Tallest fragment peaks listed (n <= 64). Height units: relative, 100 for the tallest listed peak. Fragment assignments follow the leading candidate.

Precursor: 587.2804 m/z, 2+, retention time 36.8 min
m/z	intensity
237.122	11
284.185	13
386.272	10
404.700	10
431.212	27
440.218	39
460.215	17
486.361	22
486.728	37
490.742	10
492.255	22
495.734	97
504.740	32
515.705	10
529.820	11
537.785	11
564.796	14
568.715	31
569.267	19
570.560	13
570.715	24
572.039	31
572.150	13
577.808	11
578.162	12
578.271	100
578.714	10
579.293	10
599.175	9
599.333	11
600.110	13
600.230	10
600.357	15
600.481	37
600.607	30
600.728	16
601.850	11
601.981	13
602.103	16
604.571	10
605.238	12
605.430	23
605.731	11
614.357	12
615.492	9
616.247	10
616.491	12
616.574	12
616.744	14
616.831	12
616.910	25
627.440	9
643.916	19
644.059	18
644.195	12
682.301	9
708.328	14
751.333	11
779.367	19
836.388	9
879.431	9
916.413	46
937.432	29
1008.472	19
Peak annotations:
- y2, 237.12
- y7, 682.30
- y9, 916.41
- b4, 492.26
- b6, 708.33
- b7, 779.37
- b8, 836.39
- b9, 937.43
- b10, 1008.47
- b10(2+), 504.74
- b9-18(2+), 460.22
- b10-18(2+), 495.73
- precursor-18(2+), 578.27
Best match: (+42.01)-SKPHSEAGTAF (85%); alternatively SK(+42.01)PHSEAGTAF (10%)
Localization is not certain.
PTMs: acetylation on the N-terminus | Molecular formula: C51H76N14O18 | Precursor error: +0.0 ppm | Share of listed intensity explained: 34% | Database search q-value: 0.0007 | Taxon: Homo sapiens | Order not shown by the fragments: S1-K2, P3-H4, S5-E6

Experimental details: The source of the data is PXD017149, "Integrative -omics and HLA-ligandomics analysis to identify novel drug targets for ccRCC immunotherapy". The analysed material came from Homo sapiens. Sample details: material: tumor tissue; clinical group: clear cell renal cell carcinoma; extract: HLA class I peptides (W6/32 immunoprecipitation). Digestion protocol: none (no protease). Precursors were fragmented using CID; instrument: LTQ Orbitrap.